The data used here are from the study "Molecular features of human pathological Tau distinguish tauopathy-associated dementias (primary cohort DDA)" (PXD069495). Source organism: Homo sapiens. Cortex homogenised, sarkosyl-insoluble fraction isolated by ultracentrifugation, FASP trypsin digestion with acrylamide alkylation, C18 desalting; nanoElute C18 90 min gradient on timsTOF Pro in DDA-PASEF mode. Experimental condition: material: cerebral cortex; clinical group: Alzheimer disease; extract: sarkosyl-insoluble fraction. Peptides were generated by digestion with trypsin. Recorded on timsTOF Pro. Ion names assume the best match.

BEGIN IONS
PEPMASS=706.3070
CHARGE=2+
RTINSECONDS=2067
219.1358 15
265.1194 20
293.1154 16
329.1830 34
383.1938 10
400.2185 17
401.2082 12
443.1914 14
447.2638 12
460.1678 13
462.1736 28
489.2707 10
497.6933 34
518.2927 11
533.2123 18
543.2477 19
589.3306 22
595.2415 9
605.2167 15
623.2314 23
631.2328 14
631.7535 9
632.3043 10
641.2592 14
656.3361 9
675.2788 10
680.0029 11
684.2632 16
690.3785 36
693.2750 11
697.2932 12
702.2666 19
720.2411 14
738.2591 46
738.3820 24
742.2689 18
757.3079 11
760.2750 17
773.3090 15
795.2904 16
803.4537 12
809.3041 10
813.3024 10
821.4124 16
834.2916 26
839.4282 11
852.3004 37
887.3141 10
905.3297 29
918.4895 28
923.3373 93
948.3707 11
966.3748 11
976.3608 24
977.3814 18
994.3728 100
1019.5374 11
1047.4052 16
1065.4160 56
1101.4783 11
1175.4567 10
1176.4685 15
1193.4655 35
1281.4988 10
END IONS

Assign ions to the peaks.
219.1358 = y2 +SL, 489.2707 = y5 +AAQ, 293.1154 = b2 +YE, 623.2314 = b6, 738.2591 = b7 +D, 795.2904 = b8 +G, 852.3004 = b9 +G, 923.3373 = b10 +A, 994.3728 = b11 +A, 1065.4160 = b12 +A, 1193.4655 = b13 +Q, 329.1830 = y3-H2O, 400.2185 = y4-H2O, 401.2082 = y4-NH3, 656.3361 = y8-H2O, 1101.4783 = y13-H2O, 605.2167 = b6-H2O, 720.2411 = b7-H2O, 834.2916 = b9-H2O, 905.3297 = b10-H2O, 976.3608 = b11-H2O, 1047.4052 = b12-H2O, 1175.4567 = b13-H2O, 265.1194 = a2, 595.2415 = a6, 697.2932 = parent-H2O²⁺

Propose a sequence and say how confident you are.
YEGSGEDGGAAAQSL, 98%

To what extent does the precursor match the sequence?
Referenced to the computed m/z of 706.3022, the error is +6.7 ppm.

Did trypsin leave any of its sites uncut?
No missed cleavages.

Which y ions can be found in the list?
y2 and y5.